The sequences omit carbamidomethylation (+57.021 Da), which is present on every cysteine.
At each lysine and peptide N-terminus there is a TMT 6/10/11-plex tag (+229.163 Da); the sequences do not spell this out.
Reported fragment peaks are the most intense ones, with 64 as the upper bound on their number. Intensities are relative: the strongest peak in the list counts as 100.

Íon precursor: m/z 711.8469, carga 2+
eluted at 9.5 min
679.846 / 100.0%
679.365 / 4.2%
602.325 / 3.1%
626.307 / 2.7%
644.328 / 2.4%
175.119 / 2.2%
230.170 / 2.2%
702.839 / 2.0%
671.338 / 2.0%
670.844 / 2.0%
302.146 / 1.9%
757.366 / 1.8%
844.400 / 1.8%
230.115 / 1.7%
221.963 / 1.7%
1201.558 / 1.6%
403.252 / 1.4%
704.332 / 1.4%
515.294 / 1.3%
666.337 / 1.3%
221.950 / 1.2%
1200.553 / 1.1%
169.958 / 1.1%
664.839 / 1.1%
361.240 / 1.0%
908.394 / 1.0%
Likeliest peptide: GGSM[Oxidation]NESPVSGR (good)
Formula: C53[13C]4H96N17[15N]O22S
Calculated monoisotopic mass: 1421.6772 Da
Explained intensity: 82%
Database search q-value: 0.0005
Observed mass: 1421.679 Da
Peak labels: 175.119 (y1); 230.170 (cleaved tag); 302.146 (y3-NH3); 403.252 (a3); 515.294 (y5); 602.325 (y6); 679.846 (p-CH4SO 2+); 702.839 (p-H2O 2+); 757.366 (b6-CH4SO); 844.400 (b7-CH4SO); 908.394 (b7)

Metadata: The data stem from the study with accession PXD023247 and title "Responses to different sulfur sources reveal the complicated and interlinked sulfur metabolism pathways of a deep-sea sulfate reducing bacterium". The sample comes from Oceanidesulfovibrio marinus. The sample: run type: fraction series; strain: CS1; material: cells. The protein sample was treated with trypsin for digestion. Spectra were acquired by HCD fragmentation; the instrument was Q Exactive Plus.